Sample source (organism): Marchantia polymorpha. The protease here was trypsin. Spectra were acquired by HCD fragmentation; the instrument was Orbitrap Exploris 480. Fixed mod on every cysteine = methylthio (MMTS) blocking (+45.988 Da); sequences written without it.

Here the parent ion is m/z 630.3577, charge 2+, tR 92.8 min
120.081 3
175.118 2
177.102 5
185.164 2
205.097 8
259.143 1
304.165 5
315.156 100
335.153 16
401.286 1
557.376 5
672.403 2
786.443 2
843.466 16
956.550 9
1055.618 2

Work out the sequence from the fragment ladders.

Precursor m/z 630.3577 at 2+ works out to 1258.701 Da neutral mass.

The y series is read from the C-terminus and starts from water plus a proton (19.018):
y1 175.118: +156.100 = R
y3 401.286: +226.168 = a mass that would fit L/I + L/I
y(n) 557.376: +156.090 = maybe R, or G + V; order not shown
y(n) 672.403: +115.027 = D
y(n) 786.443: +114.040 = N
y(n) 843.466: +57.023 = G
y(n) 956.550: +113.084 = L/I
y(n) 1055.618: +99.068 = V
MH+ exceeds the last y ion by 204.09, corresponding to maybe F + G; order not shown

Start at 1.007 (a proton) and follow the b series from the N-terminus:
b2 205.097: +204.090 = maybe F + G; order not shown
b3 304.165: +99.068 = V

Partial sequence: [204.090 Da]VLGND[156.090 Da][226.168 Da]R. Mass does not tell L from I, so L stands for either.

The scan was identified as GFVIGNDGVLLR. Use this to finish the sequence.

- GF: calculated 204.090, observed 204.090
- GV: calculated 156.090, observed 156.090
- LL: calculated 226.168, observed 226.168
Whole peptide: calculated 1258.703 Da, measured 1258.701.

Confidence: 0.99
Fragment matches: 843.47 y8 | 956.55 y9 | 205.10 b2 | 177.10 a2 | 557.38 y5 | 304.17 b3 | 120.08 immonium F | 786.44 y7 | 175.12 y1 | 672.40 y6 | 1055.62 y10 | 401.29 y3